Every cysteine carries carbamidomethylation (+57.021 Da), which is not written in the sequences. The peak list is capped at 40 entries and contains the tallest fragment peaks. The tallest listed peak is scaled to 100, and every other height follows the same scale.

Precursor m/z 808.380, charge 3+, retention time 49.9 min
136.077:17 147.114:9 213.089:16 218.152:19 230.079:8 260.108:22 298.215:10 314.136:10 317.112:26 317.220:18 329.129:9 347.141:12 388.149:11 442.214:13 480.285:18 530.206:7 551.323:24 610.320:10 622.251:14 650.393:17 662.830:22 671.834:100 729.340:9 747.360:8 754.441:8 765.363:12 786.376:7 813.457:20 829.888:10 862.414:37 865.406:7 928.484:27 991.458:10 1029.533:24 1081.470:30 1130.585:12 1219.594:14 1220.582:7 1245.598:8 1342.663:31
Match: MQSISFASGGDPDTTDYVAYVAK (prob. 99%)
Monoisotopic mass: 2422.0999 Da
Cleavages seen: 17 of 22
Protein's organism: Homo sapiens
Residues whose order the peaks leave open: M1-Q2, I4-F6, G9-D11
Fragment ions: 147.11: y1 | 218.15: y2 | 317.22: y3 | 480.29: y4 | 551.32: y5 | 650.39: y6 | 813.46: y7 | 928.48: y8 | 1029.53: y9 | 1130.59: y10 | 1245.60: y11 | 1342.66: y12 | 671.83: y12++ | 786.38: y15++ | 829.89: y16++ | 865.41: y17++ | 260.11: b2 | 347.14: b3 | 765.36: b7 | 1081.47: b11 | 662.83: y12-H2O++ | 329.13: b3-H2O | 442.21: b4-H2O | 747.36: b7-H2O | 213.09: internal DP | 230.08: internal GGD | 314.14: internal PDT | 317.11: internal SGGD | 136.08: Imm-Y

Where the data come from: The biological material was derived from Homo sapiens. Fragmented by HCD.